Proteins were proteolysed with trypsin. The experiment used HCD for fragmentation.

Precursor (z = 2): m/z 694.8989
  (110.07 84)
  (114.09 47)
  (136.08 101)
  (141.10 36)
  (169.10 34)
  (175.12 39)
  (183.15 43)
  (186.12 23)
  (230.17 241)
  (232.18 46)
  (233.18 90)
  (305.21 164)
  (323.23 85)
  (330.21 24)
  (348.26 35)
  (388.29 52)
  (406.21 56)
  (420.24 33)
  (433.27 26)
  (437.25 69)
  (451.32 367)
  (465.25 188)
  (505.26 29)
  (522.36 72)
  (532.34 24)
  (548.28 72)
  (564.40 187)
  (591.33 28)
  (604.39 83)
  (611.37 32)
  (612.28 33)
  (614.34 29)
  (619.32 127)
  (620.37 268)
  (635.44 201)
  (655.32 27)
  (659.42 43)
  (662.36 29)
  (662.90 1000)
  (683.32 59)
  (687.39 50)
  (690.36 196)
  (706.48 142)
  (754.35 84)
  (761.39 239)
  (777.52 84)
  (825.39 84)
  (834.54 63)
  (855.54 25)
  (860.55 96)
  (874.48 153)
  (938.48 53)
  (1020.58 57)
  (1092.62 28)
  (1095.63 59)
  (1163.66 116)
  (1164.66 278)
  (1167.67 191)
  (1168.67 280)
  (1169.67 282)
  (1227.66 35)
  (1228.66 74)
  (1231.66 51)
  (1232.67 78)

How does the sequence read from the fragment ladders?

Precursor record: m/z 694.8989 | charge 2+ | neutral mass 1387.783 Da.

The y ions, taken from the C-terminus, build up from water plus a proton (19.018):
y1 451.32: +432.30 = K(+304.21)
y2 564.40: +113.08 = L/I
y3 635.44: +71.04 = A
y4 706.48: +71.04 = A
y5 777.52: +71.04 = A
Whole peptide (MH+) minus the last y ion: 611.27 = a gap that fits C(+57.02) + M(+15.99), after taking off the terminal +304.21 (order open)

Series: b; read from: N-terminus; start: a proton (1.007):
b1 465.25: +464.24 = C(+57.02) with the terminal +304.21
b2 612.28: +147.03 = M(+15.99)
b3 683.32: +71.04 = A
b4 754.35: +71.03 = A
b5 825.39: +71.04 = A
b6 938.48: +113.09 = L/I
From the end of the b ladder to the whole peptide (MH+, less water): 432.30 = K(+304.21)

Peptide matched to the spectrum: (+304.21)-C(+57.02)M(+15.99)AAALK(+304.21), computed mass 1387.781 Da. The masses do not tell L from I, so that choice is not read from the ladders.

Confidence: 99%
Labelled peaks: {"305.21": "tag ion", "437.25": "a1", "451.32": "y1", "465.25": "b1", "548.28": "b2-CH4SO", "564.40": "y2", "612.28": "b2", "619.32": "b3-CH4SO", "635.44": "y3", "655.32": "a3", "662.90": "precursor-CH4SO++", "683.32": "b3", "690.36": "b4-CH4SO", "706.48": "y4", "754.35": "b4", "761.39": "b5-CH4SO", "777.52": "y5", "825.39": "b5", "860.55": "y6-CH4SO", "874.48": "b6-CH4SO", "938.48": "b6"}